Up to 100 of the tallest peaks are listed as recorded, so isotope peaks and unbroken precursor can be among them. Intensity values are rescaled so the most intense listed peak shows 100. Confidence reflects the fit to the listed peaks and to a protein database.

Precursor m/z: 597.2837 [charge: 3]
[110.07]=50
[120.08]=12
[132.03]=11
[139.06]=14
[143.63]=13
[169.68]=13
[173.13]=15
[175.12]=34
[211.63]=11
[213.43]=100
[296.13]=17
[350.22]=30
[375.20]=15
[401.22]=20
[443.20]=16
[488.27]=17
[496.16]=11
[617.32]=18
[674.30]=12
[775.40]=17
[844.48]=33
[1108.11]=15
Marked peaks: imm(H) (110.07), imm(F) (120.08), y1 (175.12), b3 (296.13), y3 (375.20), b4 (443.20), y4 (488.27), y5 (617.32), y7 (775.40)
Sequence: ASHFIQEDSGTELAER
Probability: 0.90
Other candidates: n/a
PTMs: none
Molecular formula: C75H116N22O29
Theoretical neutral mass: 1788.8279 Da
Intensity explained: 40%
Bond coverage: 7 of 15
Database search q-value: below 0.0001
Precursor neutral mass: 1788.829 Da

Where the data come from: Sample source (organism): Mycobacterium tuberculosis. Sample conditions: material: cells; medium: Middlebrook 7H9 with OADC; extract: whole-cell lysate, in-gel trypsin digest. Protease used: trypsin. The peptides were measured on Q Exactive.